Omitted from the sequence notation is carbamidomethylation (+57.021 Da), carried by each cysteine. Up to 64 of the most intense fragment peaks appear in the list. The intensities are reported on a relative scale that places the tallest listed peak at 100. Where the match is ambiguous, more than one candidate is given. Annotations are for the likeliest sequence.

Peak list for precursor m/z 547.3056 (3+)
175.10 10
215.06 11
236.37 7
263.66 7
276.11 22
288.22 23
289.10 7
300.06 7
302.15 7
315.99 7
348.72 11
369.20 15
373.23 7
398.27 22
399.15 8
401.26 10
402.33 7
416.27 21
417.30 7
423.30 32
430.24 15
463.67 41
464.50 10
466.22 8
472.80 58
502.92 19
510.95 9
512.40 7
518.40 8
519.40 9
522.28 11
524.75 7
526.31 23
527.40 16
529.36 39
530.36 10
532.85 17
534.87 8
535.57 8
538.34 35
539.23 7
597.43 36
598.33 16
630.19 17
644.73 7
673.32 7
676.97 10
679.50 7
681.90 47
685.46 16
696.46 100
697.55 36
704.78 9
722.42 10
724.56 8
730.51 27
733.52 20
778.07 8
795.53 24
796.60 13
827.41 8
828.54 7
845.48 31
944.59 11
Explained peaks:
  696.46 b(7)
  472.80 y(8)++
  597.43 b(6)
  697.55 b(7) isotope
  423.30 y(7)++
  845.48 y(7)
  730.51 y(6)
  795.53 b(8)
  288.22 y(2)
  526.31 y(4)-H2O
  398.27 b(8)++ or y(3)-H2O
  416.27 y(3)
  733.52 b(14)++ or y(13)-H2O++
  598.33 b(6) isotope
  369.20 b(4)
  796.60 b(8) isotope
  348.72 b(7)++
  522.28 y(9)++
  944.59 y(8)
  175.10 y(1)
  676.97 b(13)++ or y(12)-H2O++
  724.56 b(14)-H2O++
  466.22 b(5)-H2O
  827.41 y(7)-H2O
  673.32 y(5)
  417.30 y(3) isotope
Best candidate: VGLVDLVVDGEQQLR
Reliability: near certain
PTMs: none
Chemical formula: C71H122N20O24
Monoisotopic mass: 1638.8941 Da
Mass error: +0.5 ppm
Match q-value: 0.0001
Organism: Trypanosoma brucei
Neutral mass: 1638.895 Da

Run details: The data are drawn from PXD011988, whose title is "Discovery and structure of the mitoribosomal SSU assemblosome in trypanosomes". This one is from Trypanosoma brucei brucei TREU927. Conditions of this sample: strain: TREU927; material: affinity-purified mitoribosomal small subunit assembly intermediate. The protease here was trypsin. Instrument = LTQ Orbitrap Elite. MS2 resolution: low (0.5 m/z tolerance).